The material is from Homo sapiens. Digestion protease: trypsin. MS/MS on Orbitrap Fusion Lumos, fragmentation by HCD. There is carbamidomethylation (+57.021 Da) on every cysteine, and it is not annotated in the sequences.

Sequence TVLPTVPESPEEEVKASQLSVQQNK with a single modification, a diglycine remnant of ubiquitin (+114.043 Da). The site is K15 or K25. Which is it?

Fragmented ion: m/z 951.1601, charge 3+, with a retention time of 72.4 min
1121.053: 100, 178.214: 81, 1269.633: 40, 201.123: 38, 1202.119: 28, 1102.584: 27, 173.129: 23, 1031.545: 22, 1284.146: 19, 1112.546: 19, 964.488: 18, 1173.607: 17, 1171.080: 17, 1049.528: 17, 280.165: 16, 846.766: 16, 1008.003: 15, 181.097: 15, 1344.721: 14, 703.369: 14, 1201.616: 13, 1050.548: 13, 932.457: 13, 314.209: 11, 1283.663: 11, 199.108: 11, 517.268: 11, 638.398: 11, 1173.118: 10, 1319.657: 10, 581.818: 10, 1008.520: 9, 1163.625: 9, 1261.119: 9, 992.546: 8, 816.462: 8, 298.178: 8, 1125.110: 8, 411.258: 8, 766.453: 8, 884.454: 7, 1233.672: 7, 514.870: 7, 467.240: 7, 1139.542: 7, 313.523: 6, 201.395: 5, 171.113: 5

ion(s): y(4) at 517.268, y(6) at 703.369 and y(9) at 1031.545 | fits: K15 | does not fit: K25. Site assignment: K15 (TVLPTVPESPEEEVK[GG]ASQLSVQQNK).

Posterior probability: 99%
Annotation: 171.113 -> int(PT-CO) | 173.129 -> a(2) | 181.097 -> int(PT-H2O) | 199.108 -> int(PT) | 201.123 -> b(2) | 280.165 -> int(PTV-H2O) | 298.178 -> int(PTV) | 314.209 -> b(3) | 411.258 -> b(4) | 517.268 -> y(4) | 703.369 -> y(6) | 816.462 -> y(7) | 884.454 -> y(23)(3+) | 964.488 -> y(16)(2+) | 1008.003 -> y(17)(2+) | 1031.545 -> y(9) | 1102.584 -> y(10) | 1112.546 -> y(19)-NH3(2+) | 1121.053 -> y(19)(2+) | 1261.119 -> y(22)-NH3(2+) | 1269.633 -> y(22)(2+) | 1344.721 -> y(11)